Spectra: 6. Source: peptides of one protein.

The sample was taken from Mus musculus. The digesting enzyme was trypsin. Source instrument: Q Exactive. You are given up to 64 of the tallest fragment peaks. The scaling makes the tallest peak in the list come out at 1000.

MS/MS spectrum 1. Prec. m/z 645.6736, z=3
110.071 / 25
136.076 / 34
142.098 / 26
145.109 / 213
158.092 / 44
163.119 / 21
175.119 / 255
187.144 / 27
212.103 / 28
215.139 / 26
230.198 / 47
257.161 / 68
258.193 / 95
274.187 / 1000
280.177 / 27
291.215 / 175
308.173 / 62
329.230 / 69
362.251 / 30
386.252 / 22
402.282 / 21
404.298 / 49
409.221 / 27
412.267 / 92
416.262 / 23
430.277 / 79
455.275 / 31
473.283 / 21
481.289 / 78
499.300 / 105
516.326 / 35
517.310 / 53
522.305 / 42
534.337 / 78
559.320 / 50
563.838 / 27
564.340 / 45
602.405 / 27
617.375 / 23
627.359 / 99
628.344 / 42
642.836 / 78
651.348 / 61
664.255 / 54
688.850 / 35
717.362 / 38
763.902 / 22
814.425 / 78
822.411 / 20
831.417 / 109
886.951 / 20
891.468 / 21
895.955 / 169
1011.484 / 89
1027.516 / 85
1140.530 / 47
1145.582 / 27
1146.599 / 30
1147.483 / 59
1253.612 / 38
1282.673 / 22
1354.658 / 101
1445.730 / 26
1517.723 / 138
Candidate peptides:
1) (itraq4)-YTLETRPNQEGIDVR (0.99)
Peaks accounted for: {"175.119": "y1", "274.187": "y2", "559.320": "y5", "1027.516": "y9", "642.836": "y11++", "763.902": "y13++", "814.425": "y14++", "308.173": "b1", "409.221": "b2", "522.305": "b3", "651.348": "b4", "688.850": "b10++", "717.362": "b11++", "831.417": "b13++", "158.092": "y1-NH3", "257.161": "y2-NH3", "891.468": "b6-NH3", "822.411": "b13-H2O++", "280.177": "a1", "187.144": "internal TL-CO", "212.103": "internal PN", "215.139": "internal TL", "136.076": "Y immonium", "145.109": "intact tag"}

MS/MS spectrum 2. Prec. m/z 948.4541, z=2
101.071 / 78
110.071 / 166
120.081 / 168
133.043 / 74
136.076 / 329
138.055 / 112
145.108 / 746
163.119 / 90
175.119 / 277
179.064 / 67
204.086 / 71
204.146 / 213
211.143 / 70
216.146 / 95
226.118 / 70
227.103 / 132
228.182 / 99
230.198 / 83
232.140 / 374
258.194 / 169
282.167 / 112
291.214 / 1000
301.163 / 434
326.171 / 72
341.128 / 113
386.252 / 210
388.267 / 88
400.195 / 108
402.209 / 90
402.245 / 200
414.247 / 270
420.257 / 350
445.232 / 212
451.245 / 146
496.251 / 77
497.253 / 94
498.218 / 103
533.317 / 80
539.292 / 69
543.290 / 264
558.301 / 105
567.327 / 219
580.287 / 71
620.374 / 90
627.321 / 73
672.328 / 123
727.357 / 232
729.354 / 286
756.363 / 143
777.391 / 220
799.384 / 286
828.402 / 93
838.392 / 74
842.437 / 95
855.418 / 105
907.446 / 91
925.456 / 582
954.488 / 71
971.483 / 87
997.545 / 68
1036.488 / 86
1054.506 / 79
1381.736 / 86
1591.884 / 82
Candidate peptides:
1) (itraq4)-AEGPQEWVFQEC(cam)K(itraq4) (0.85)
2) (itraq4)-AEGPQEWVQFEC(cam)K(itraq4) (0.05)
The order of two neighbouring residues is in doubt.
Peaks accounted for (best match): {"291.214": "y1", "451.245": "y2", "580.287": "y3", "855.418": "y5", "954.488": "y6", "216.146": "b1", "402.209": "b3", "627.321": "b5", "756.363": "b6", "838.392": "y5-NH3", "101.071": "Q immonium", "120.081": "F immonium", "133.043": "C(cam) immonium", "145.108": "intact tag"}

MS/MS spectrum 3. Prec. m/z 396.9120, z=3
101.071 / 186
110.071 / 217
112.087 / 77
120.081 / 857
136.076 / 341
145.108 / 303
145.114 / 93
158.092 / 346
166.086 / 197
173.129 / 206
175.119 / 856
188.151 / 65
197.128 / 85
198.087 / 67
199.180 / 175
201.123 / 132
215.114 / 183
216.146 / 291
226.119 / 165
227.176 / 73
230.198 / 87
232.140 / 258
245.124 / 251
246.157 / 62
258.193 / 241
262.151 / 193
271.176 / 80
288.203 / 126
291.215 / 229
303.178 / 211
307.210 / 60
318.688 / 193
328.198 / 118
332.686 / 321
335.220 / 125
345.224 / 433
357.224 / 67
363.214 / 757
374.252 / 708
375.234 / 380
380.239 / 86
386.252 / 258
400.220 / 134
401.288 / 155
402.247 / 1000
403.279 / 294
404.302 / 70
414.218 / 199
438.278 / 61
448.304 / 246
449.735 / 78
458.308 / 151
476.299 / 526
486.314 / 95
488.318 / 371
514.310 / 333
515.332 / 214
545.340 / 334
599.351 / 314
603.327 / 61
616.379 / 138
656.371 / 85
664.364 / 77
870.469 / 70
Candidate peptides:
1) (itraq4)-AFIPQLLSR (0.99)
Peaks accounted for: {"175.119": "y1", "262.151": "y2", "375.234": "y3", "488.318": "y4", "616.379": "y5", "357.224": "y6++", "216.146": "b1", "363.214": "b2", "476.299": "b3", "158.092": "y1-NH3", "245.124": "y2-NH3", "599.351": "y5-NH3", "188.151": "a1", "335.220": "a2", "448.304": "a3", "101.071": "Q immonium", "112.087": "R-NH3 immonium", "120.081": "F immonium", "145.108": "intact tag"}

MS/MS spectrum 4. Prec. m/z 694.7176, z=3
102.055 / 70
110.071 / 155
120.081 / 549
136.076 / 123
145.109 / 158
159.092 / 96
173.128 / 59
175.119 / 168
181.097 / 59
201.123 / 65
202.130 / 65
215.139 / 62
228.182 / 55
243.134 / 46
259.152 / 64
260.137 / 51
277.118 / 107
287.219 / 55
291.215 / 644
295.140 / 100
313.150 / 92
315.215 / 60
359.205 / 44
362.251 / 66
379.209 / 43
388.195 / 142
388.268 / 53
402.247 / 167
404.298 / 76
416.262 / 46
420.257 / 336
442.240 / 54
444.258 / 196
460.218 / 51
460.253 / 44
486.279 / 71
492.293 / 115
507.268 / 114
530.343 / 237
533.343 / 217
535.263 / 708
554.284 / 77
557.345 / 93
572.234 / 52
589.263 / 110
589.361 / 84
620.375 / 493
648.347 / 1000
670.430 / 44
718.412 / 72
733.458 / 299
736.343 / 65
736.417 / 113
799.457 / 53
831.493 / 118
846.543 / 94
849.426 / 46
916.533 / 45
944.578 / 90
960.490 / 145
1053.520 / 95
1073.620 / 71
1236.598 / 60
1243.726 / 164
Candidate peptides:
1) (itraq4)-NEFIPTNFEILSLEK(itraq4) (0.99)
Peaks accounted for: {"291.215": "y1", "420.257": "y2", "533.343": "y3", "620.375": "y4", "733.458": "y5", "846.543": "y6", "259.152": "b1", "388.195": "b2", "535.263": "b3", "648.347": "b4", "960.490": "b7", "1236.598": "b9", "402.247": "y2-H2O", "507.268": "a3", "173.128": "internal LS-CO", "201.123": "internal LS", "215.139": "internal EI-CO", "243.134": "internal EI", "277.118": "internal EF", "295.140": "internal PTN-H2O", "313.150": "internal PTN", "460.218": "internal PTNF", "589.263": "internal PTNFE", "102.055": "E immonium", "120.081": "F immonium", "145.109": "intact tag"}

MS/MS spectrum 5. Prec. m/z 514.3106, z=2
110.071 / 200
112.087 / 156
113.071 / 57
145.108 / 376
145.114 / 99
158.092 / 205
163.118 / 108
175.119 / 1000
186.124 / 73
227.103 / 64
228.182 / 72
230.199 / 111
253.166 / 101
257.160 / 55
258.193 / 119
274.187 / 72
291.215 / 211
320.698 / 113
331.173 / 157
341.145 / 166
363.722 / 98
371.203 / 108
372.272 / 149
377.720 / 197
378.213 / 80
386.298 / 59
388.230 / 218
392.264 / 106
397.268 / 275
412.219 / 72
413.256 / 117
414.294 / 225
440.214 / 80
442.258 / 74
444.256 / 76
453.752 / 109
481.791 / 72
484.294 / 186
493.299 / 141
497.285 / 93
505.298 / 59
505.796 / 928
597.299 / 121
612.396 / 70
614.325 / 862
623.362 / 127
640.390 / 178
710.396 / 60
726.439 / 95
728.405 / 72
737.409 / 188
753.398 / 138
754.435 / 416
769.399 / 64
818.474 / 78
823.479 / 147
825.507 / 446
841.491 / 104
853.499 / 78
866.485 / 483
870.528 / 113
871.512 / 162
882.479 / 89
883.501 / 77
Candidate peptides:
1) (itraq4)-LRPENVR (0.95)
Peaks accounted for: {"175.119": "y1", "274.187": "y2", "388.230": "y3", "614.325": "y5", "258.193": "b1", "414.294": "b2", "640.390": "b4", "320.698": "b4++", "754.435": "b5", "377.720": "b5++", "853.499": "b6", "158.092": "y1-NH3", "257.160": "y2-NH3", "371.203": "y3-NH3", "597.299": "y5-NH3", "753.398": "y6-NH3", "397.268": "b2-NH3", "623.362": "b4-NH3", "737.409": "b5-NH3", "230.199": "a1", "386.298": "a2", "612.396": "a4", "726.439": "a5", "825.507": "a6", "505.796": "p-NH3++", "227.103": "internal PE", "341.145": "internal PEN", "440.214": "internal PENV", "112.087": "R-NH3 immonium", "145.108": "intact tag"}

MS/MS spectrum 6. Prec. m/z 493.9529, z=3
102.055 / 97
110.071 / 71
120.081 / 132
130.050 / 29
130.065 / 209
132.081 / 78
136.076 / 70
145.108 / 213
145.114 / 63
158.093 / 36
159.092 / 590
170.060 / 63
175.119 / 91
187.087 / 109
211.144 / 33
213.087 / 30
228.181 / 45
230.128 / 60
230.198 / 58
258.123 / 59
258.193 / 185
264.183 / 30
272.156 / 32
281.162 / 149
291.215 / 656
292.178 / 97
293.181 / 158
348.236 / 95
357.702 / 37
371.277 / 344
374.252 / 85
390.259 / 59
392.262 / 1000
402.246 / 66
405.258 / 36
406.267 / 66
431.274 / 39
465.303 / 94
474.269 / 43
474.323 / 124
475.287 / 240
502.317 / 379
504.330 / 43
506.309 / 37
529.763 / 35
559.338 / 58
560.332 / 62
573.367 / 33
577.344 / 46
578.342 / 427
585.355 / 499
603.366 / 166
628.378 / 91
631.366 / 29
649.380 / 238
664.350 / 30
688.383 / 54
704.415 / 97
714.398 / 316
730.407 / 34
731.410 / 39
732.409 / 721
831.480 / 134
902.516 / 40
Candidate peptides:
1) (itraq4)-LLMTEVAWTK(itraq4) (0.99)
Peaks accounted for: {"291.215": "y1", "392.262": "y2", "578.342": "y3", "649.380": "y4", "258.193": "b1", "371.277": "b2", "502.317": "b3", "603.366": "b4", "732.409": "b5", "831.480": "b6", "902.516": "b7", "374.252": "y2-H2O", "560.332": "y3-H2O", "281.162": "y3-NH3++", "631.366": "y4-H2O", "585.355": "b4-H2O", "714.398": "b5-H2O", "230.198": "a1", "474.323": "a3", "704.415": "a5", "230.128": "internal AW-CO", "258.123": "internal AW", "102.055": "E immonium", "159.092": "W immonium", "145.108": "intact tag"}

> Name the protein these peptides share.
Insulin-degrading enzyme (Ide, Q9JHR7).

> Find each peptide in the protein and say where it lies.
YTLETRPNQEGIDVR (224-238), AEGPQEWVFQECK (403-415), LRPENVR (471-477), NEFIPTNFEILSLEK (528-542), LLMTEVAWTK (688-697), AFIPQLLSR (714-722).

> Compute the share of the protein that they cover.
69/1019 residues (7%).